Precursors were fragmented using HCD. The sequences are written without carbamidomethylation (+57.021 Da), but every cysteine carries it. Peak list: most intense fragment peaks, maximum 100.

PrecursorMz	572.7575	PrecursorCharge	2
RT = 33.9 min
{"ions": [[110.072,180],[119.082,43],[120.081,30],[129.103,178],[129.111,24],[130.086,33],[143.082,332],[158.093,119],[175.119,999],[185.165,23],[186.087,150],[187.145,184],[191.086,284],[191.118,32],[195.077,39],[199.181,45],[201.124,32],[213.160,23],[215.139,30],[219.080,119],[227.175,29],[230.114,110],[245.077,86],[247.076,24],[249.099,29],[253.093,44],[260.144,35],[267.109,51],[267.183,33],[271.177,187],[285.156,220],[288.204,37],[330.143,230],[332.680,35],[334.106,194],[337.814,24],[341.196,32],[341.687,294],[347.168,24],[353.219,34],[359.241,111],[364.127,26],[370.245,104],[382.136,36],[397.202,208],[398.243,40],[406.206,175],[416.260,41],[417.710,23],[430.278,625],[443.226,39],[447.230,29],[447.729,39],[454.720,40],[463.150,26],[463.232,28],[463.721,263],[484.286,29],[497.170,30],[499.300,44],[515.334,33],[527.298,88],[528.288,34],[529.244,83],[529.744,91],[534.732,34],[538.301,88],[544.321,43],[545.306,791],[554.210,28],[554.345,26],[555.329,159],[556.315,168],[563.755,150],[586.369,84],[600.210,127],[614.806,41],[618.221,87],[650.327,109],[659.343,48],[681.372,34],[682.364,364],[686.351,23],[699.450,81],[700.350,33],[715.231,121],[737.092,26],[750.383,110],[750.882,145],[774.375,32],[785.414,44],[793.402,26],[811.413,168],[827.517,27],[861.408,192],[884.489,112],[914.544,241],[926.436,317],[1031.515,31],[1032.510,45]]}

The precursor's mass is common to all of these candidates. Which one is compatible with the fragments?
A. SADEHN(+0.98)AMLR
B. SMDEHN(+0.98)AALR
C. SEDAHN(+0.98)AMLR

B, namely SMDEHN(+0.98)AALR. Matches among the b and y ions: 3 for A, 17 for B and 3 for C.

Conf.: 0.99
Matched peaks:
y1: 175.119
y5: 545.306
y4: 430.278
y6: 682.364
int(AA): 143.082
y8: 926.436
y6(2+): 341.687
a2: 191.086
y8(2+): 463.721
y7-H2O(2+): 397.202
b3: 334.106
y2-NH3: 271.177
immonium H: 110.072
y7(2+): 406.206
y7: 811.413
precursor-H2O(2+): 563.755
b5: 600.210
b6: 715.231
b2: 219.080
y1-NH3: 158.093
y3: 359.241
y9(2+) isotope: 529.744
int(DE): 245.077
y9(2+): 529.244
int(EH): 267.109
int(HN(+0.98)): 253.093
y8-H2O(2+): 454.720
y2: 288.204
int(DEH): 382.136
int(EH-H2O): 249.099
b4: 463.150
y7-H2O: 793.402
int(DEH-H2O): 364.127
int(MD): 247.076